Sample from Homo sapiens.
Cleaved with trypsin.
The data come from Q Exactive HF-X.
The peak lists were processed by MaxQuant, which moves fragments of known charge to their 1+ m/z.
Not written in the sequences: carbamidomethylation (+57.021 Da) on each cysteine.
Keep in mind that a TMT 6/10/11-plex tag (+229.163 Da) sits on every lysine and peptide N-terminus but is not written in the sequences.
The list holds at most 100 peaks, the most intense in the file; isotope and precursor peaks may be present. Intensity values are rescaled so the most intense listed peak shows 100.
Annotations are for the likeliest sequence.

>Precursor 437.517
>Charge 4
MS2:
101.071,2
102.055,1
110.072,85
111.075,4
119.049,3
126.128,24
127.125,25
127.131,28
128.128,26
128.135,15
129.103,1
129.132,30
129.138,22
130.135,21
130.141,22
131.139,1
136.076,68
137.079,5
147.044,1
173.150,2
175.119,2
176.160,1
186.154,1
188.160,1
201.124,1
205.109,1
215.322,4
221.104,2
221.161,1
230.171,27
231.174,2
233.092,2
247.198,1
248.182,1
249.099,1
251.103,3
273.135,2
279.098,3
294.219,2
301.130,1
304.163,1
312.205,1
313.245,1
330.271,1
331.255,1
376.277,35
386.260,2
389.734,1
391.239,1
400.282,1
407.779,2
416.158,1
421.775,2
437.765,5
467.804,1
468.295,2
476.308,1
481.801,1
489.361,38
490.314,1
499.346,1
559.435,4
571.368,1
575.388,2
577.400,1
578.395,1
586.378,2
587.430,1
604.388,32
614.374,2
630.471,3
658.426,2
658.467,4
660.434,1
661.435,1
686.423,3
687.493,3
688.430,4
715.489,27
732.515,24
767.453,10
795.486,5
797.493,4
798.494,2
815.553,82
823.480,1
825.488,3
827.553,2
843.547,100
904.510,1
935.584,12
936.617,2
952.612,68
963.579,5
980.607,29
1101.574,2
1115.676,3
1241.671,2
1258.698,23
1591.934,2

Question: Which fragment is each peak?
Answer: 376.277 y(1) +K, 489.361 y(2) +L, 604.388 y(3) +D, 767.453 y(4) +Y, 904.510 y(5) +H, 587.430 b(1) +K, 294.219 b(1) 2+, 658.467 b(2) +A, 715.489 b(3) +G, 843.547 b(4) +Q, 980.607 b(5) +H, 1258.698 b(7) +YD, 586.378 y(3)-H2O, 963.579 b(5)-NH3, 481.801 b(5)-H2O 2+, 1241.671 b(7)-NH3, 559.435 a(1), 630.471 a(2), 687.493 a(3), 815.553 a(4), 952.612 a(5), 251.103 int(YD-CO), 273.135 int(HY-CO), 279.098 int(YD), 301.130 int(HY), 416.158 int(HYD), 101.071 Q immonium, 110.072 H immonium, 136.076 Y immonium, 230.171 intact tag, 126.128 reporter, 127.125 reporter, 127.131 reporter, 128.128 reporter, 128.135 reporter, 129.132 reporter, 129.138 reporter, 130.135 reporter, 130.141 reporter, 131.139 reporter, 111.075 H immonium 13C, 137.079 Y immonium 13C, 231.174 intact tag 13C

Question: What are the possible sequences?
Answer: KAGQHYDLK (very high, 99%)

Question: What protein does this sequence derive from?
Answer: Transcription factor SPT20 homolog (SUPT20H, Q8NEM7), residues 274 to 282.

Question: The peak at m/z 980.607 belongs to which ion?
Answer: m/z 980.607 is assigned as b(5), that is, the first 5 residues (KAGQH), charge 1+.